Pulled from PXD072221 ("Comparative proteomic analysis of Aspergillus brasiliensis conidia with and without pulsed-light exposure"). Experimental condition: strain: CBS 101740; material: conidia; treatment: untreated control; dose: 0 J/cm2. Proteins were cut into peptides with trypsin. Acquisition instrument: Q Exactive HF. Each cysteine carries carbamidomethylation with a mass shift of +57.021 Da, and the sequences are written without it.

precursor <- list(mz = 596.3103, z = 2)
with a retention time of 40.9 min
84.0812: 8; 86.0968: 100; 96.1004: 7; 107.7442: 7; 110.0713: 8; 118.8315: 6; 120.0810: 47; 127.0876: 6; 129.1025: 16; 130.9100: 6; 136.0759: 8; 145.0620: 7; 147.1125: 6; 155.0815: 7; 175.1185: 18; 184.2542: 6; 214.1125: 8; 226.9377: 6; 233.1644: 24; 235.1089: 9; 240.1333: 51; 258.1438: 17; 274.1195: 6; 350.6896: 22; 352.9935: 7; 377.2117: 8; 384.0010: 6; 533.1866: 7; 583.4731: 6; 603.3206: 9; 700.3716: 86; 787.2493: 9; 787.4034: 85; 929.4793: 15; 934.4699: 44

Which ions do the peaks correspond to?
175.1185: y1
603.3206: y5
700.3716: y6
350.6896: y6²⁺
787.4034: y7
934.4699: y8
145.0620: b2
258.1438: b3
240.1333: b3-H2O
235.1089: internal FS
86.0968: Imm-L/I
120.0810: Imm-F

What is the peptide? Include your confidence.
1. GSLFSPNSNLR [very high, 99%]

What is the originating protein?
Major facilitator superfamily (MFS) profile domain-containing protein (ASPBRDRAFT_56768, A0A1L9UED9), residues 279 to 289.

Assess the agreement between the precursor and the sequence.
We calculate m/z 596.3095, so the error is +1.4 ppm.

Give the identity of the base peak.
That peak, m/z 86.0968, is Imm-L/I: the immonium ion of leucine or isoleucine.

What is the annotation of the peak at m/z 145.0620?
The ion observed at m/z 145.0620 is b2. It represents the first 2 residues (GS), charge 1+.